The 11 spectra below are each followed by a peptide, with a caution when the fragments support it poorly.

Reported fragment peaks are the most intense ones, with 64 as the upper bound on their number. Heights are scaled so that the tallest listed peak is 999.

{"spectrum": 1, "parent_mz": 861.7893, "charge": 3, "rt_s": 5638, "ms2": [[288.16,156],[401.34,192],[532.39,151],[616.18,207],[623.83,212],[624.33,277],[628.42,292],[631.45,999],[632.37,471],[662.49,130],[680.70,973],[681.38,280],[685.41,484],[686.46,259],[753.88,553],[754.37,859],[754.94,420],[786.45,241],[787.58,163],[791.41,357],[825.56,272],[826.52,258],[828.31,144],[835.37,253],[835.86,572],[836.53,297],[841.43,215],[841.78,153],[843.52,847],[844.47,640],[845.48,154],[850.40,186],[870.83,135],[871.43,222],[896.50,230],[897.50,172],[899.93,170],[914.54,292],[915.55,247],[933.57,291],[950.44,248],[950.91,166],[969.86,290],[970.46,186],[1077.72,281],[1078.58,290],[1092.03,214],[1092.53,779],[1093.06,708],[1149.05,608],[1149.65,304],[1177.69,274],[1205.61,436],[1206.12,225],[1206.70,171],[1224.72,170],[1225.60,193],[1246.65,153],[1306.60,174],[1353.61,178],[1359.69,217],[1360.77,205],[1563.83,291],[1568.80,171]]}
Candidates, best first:
1) (tmtpro)-VQVPNC(cam)DEIFYAGTGNLLLR [almost certain, 99%]
Marked peaks: 288.16 y2, 401.34 y3, 532.39 b2, 623.83 b8^2+, 628.42 y5, 631.45 b3, 632.37 b3 isotope, 685.41 y6, 686.46 y6 isotope, 754.37 b10^2+, 786.45 y7, 791.41 y14^2+, 825.56 b5-NH3 or y8-H2O, 835.86 b11^2+, 843.52 y8, 871.43 y15^2+ or b12^2+, 896.50 y9-H2O, 899.93 b13^2+, 914.54 y9, 950.44 b14^2+, 1077.72 y10, 1092.53 b17^2+, 1149.05 b18^2+, 1205.61 b19^2+, 1224.72 y11, 1246.65 b8, 1359.69 b9, 1360.77 b9 isotope, 1563.83 y14-H2O

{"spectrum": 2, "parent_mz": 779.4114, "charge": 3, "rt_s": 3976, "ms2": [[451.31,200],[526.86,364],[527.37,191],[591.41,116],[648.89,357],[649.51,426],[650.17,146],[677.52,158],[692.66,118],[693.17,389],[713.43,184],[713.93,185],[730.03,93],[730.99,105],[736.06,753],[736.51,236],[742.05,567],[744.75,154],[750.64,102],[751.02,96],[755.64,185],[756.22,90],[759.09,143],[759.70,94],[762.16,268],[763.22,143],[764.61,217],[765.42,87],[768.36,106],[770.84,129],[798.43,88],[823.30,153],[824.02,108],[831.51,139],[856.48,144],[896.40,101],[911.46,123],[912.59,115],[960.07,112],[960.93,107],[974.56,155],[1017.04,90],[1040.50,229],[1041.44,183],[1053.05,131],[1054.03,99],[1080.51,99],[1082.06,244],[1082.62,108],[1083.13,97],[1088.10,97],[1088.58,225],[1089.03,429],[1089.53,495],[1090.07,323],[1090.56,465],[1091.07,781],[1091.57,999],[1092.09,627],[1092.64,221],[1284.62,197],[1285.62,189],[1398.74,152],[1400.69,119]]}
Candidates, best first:
1) (tmtpro)-LK(tmtpro)SDEDEERVHEEL [highly likely, 90%]
Marked peaks: 526.86 b4^2+, 527.37 y4, 591.41 b5^2+, 648.89 b6^2+, 693.17 b12^3+, 713.43 b7^2+, 736.06 b13^3+, 911.46 y7, 960.07 y13^2+, 1040.50 y8, 1041.44 y8 isotope, 1284.62 y10, 1285.62 y10 isotope

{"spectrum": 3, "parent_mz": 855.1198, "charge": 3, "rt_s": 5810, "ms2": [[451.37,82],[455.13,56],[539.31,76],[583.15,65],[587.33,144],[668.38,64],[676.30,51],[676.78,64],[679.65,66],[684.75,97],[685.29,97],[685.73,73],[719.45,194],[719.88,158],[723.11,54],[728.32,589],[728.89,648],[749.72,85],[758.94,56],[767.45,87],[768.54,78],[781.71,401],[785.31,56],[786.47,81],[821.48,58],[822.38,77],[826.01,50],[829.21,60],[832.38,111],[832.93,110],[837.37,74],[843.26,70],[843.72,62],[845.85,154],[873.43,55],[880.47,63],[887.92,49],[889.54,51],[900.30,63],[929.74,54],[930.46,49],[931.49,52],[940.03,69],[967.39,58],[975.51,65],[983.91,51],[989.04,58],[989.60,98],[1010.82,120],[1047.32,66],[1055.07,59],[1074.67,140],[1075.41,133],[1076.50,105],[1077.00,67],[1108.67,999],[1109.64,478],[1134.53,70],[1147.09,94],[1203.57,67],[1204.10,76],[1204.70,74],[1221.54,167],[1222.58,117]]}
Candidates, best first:
1) (tmtpro)-YVTVLLDPHSYDAVVWEPR [almost certain, 98%]
Marked peaks: 539.31 a2, 587.33 y4, 719.45 y12-H2O^2+, 728.32 y12^2+, 767.45 b4, 785.31 y6, 880.47 b5, 989.04 b15^2+, 1108.67 b7, 1109.64 b7 isotope, 1134.53 y9, 1147.09 b17^2+, 1221.54 y10, 1222.58 y10 isotope

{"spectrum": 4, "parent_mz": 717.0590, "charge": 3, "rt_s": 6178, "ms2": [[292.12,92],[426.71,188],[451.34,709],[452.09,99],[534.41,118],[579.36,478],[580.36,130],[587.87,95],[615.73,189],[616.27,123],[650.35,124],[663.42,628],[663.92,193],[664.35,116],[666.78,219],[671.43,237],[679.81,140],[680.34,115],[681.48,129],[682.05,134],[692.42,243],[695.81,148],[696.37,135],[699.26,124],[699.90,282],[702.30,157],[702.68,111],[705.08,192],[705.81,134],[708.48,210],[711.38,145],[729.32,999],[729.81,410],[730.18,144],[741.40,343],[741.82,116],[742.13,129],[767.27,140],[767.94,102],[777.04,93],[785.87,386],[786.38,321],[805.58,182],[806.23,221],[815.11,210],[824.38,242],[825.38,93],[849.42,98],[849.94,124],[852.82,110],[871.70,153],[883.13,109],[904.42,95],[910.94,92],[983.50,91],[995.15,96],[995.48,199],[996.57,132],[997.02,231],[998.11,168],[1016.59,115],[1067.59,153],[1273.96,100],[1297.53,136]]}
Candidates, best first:
1) (tmtpro)-LYC(cam)YYYQVLQK(tmtpro) [almost certain, 99%]
Marked peaks: 451.34 y1, 534.41 b5^2+, 579.36 y2, 580.36 y2 isotope, 615.73 b6^2+, 679.81 b7^2+, 692.42 y3, 705.08 y8^2+, 711.38 p-H2O^3+, 729.32 b8^2+, 741.40 b3, 785.87 b9^2+, 849.94 b10^2+, 904.42 b4, 1067.59 b5

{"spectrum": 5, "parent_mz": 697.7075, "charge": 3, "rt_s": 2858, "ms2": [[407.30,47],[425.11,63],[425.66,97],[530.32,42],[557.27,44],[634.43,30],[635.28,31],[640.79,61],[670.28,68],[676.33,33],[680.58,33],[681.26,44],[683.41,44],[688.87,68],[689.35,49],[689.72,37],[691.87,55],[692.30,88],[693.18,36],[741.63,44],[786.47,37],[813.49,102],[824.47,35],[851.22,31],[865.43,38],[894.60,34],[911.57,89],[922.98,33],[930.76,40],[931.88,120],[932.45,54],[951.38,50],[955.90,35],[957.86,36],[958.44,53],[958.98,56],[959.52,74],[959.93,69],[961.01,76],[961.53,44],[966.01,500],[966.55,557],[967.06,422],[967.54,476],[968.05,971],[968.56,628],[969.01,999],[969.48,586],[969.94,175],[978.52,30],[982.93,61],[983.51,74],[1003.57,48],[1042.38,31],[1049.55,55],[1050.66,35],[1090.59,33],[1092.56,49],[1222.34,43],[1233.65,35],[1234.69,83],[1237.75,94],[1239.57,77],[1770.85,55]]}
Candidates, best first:
1) (tmtpro)-SQYEVMAEQNRK(tmtpro) [highly likely, 90%]
Marked peaks: 425.66 y4^2+, 557.27 b7^2+, 683.41 b3, 691.87 p-H2O^3+, 786.47 y10^2+, 911.57 b5, 961.53 y5-NH3, 978.52 y5, 1042.38 b6, 1049.55 y6, 1050.66 y6 isotope

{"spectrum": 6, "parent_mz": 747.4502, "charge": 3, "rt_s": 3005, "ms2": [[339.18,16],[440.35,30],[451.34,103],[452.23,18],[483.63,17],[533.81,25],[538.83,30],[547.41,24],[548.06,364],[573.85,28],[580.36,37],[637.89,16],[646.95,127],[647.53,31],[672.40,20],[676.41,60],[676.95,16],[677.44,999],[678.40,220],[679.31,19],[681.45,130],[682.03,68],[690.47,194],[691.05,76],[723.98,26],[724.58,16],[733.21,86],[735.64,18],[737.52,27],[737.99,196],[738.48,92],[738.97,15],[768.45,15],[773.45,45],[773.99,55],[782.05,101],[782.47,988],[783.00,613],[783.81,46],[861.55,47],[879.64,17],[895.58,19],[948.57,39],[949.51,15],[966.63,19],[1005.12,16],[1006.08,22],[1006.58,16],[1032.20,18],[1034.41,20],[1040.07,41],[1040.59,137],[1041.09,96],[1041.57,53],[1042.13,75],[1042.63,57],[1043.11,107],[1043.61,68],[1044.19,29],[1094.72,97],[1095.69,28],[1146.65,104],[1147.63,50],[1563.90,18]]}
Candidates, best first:
1) (tmtpro)-K(tmtpro)AASQPTSLAPEK(tmtpro) [almost certain, 99%]
Marked peaks: 440.35 b3^2+, 451.34 y1, 452.23 y1 isotope, 548.06 b5^2+, 573.85 y8^2+, 580.36 y2, 646.95 b7^2+, 672.40 y10-H2O^2+, 677.44 y3, 678.40 y3 isotope, 681.45 y10^2+ or b8-H2O^2+, 690.47 b8^2+, 737.52 b1, 737.99 b9-H2O^2+, 773.45 b10-H2O^2+, 782.47 b10^2+, 879.64 b3, 948.57 y6, 949.51 y6 isotope, 966.63 b4, 1094.72 b5, 1095.69 b5 isotope, 1146.65 y8, 1147.63 y8 isotope

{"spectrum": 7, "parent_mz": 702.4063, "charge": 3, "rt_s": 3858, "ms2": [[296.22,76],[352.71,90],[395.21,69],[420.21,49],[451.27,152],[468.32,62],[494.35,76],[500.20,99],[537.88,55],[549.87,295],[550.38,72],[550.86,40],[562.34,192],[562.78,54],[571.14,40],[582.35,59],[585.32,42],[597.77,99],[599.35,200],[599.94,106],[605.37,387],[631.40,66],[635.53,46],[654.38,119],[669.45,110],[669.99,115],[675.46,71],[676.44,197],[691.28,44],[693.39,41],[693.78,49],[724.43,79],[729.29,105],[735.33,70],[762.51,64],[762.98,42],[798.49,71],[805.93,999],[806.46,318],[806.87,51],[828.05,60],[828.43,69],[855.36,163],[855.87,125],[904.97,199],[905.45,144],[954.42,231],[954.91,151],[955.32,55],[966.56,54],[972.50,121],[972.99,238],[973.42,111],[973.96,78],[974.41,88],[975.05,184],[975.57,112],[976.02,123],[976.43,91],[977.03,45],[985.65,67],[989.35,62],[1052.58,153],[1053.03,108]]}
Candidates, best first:
1) (tmtpro)-AK(tmtpro)AEDALSEMK(tmtpro) [highly likely, 90%]
Marked peaks: 451.27 y1, 562.34 b5^2+, 582.35 y2, 597.77 b6^2+, 654.38 b7^2+, 693.39 y3-H2O, 762.51 b9^2+, 798.49 y4, 828.05 b10^2+

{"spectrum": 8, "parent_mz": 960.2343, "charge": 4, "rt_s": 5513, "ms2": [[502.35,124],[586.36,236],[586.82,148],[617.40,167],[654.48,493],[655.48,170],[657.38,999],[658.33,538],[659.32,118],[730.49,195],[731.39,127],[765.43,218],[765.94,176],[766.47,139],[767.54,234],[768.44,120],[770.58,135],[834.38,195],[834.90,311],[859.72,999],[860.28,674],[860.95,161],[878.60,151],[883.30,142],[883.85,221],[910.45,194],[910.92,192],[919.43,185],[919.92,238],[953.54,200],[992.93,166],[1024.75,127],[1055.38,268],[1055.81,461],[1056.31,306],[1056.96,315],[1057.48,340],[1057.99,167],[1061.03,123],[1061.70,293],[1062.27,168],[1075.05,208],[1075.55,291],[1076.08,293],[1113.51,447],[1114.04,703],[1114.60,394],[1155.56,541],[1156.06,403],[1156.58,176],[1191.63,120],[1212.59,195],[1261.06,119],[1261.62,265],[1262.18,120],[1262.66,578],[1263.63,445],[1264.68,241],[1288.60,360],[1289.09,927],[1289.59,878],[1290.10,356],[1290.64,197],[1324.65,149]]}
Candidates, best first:
1) (tmtpro)-ALGALVDSC(cam)APGLC(cam)PDWDSWDASK(tmtpro)PVTNAR [about even, 60%]
Marked peaks: 617.40 b4, 657.38 y6, 658.33 y6 isotope, 730.49 b5, 770.58 y17^3+, 859.72 y20^3+, 883.30 y21^3+, 1075.05 y16^2+, 1191.63 b9, 1262.66 b10, 1263.63 b10 isotope, 1289.09 y20^2+

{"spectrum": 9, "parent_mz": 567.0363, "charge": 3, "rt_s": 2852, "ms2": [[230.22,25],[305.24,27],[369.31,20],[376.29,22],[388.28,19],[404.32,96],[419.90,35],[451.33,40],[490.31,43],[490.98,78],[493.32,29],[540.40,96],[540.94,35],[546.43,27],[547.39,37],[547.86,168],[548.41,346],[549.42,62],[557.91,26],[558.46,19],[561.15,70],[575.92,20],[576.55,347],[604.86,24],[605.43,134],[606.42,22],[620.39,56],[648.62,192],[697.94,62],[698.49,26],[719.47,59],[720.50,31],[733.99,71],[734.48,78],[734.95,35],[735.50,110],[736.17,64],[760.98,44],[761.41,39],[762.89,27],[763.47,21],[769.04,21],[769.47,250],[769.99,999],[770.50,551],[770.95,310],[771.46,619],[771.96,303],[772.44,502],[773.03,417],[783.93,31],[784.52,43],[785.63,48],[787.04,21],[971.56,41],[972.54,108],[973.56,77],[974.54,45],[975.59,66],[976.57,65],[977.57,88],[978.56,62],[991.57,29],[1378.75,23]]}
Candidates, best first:
1) (tmtpro)-VSEVK(tmtpro)PK(tmtpro) [highly likely, 90%]
Marked peaks: 376.29 a1, 404.32 b1, 451.33 y1, 490.98 y3^2+, 540.40 y4^2+, 548.41 y2, 549.42 y2 isotope, 576.55 b5^2+, 604.86 y5^2+, 620.39 b3, 648.62 y6^2+, 719.47 b4, 720.50 b4 isotope

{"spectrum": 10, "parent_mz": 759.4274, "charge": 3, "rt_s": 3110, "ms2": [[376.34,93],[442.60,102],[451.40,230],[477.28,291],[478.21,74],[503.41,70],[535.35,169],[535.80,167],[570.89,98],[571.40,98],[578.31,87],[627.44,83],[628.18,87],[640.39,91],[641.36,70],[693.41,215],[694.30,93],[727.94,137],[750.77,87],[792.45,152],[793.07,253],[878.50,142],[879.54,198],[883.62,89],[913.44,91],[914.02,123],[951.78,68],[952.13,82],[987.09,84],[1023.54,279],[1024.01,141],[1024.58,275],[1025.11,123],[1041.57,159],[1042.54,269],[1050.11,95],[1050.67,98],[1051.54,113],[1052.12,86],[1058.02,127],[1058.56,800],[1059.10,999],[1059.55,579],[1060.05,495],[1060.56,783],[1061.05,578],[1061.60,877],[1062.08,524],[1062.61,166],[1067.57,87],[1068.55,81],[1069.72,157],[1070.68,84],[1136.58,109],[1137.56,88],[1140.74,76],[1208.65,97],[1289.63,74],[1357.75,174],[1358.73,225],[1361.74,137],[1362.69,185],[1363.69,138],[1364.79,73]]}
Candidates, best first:
1) (tmtpro)-AAMDNSEIAGEK(tmtpro)K(tmtpro) [highly likely, 90%]
Marked peaks: 376.34 b1, 442.60 y2^2+, 451.40 y1, 503.41 b7-H2O^2+, 535.35 y4^2+, 570.89 y5^2+, 578.31 b3, 627.44 y6^2+, 693.41 b4, 694.30 b4 isotope, 792.45 y9^2+, 883.62 y2, 913.44 b12^2+, 1023.54 b7, 1069.72 y4, 1070.68 y4 isotope, 1136.58 b8, 1137.56 b8 isotope, 1140.74 y5

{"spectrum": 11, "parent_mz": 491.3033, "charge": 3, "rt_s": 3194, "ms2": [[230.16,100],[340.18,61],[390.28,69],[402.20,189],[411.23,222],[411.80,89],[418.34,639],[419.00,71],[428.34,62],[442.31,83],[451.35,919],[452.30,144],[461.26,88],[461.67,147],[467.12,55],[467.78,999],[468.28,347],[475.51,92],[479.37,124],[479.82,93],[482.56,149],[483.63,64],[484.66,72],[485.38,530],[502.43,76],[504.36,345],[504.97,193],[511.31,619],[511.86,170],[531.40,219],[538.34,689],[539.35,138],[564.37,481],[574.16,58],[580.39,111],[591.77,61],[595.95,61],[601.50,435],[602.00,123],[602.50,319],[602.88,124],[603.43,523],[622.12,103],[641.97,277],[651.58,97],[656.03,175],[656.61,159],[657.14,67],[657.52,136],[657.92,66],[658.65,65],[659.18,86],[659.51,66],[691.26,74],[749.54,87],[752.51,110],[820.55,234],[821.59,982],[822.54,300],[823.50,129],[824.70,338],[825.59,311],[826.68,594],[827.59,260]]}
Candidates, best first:
1) (tmtpro)-LSRC(cam)LSK(tmtpro) [about even, 50%]
2) (tmtpro)-GTSTGIISK(tmtpro) [less likely, 10%]
Another sequence also explains some of the peaks.
Marked peaks (first sequence): 390.28 a1, 411.23 b4^2+, 418.34 b1, 451.35 y1, 452.30 y1 isotope, 467.78 b5^2+, 485.38 p-H2O^3+, 502.43 b6-H2O^2+, 511.31 b6^2+, 538.34 y2, 539.35 y2 isotope, 651.58 y3, 821.59 b4, 822.54 b4 isotope

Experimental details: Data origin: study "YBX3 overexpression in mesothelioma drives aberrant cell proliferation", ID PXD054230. The material is from Homo sapiens. Sample details: material: cultured cells; mixed conditions: mesothelioma patient-derived cell lines 7T, 8T, 13T and healthy primary control cells. The protein sample was treated with trypsin for digestion. Setup: Orbitrap Fusion Lumos, CID. Low-resolution MS/MS; allow 0.5 m/z on fragment masses.